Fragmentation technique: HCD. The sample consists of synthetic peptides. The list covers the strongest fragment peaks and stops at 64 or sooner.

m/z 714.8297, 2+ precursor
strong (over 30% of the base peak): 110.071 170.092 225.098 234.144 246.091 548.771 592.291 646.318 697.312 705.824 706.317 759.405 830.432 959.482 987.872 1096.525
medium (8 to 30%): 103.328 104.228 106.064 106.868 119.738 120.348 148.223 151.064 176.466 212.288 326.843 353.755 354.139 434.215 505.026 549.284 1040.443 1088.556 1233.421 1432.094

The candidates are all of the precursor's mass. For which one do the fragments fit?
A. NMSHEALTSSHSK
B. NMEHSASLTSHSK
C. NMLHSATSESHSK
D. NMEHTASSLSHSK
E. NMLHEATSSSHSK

The peptide is NMSHEALTSSHSK (A). Totals of matched b and y ions: 9 for A, 5 for B, 3 for C, 3 for D and 3 for E.

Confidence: confident
Peak annotations: 110.071 = immonium H, 225.098 = internal-SH, 234.144 = y2, 246.091 = b2, 354.139 = internal-SHE, 548.771 = y10++, 592.291 = y11++, 646.318 = y6, 705.824 = precursor-H2O++, 706.317 = precursor-NH3++, 759.405 = y7, 830.432 = y8, 959.482 = y9, 1040.443 = b10-H2O, 1096.525 = y10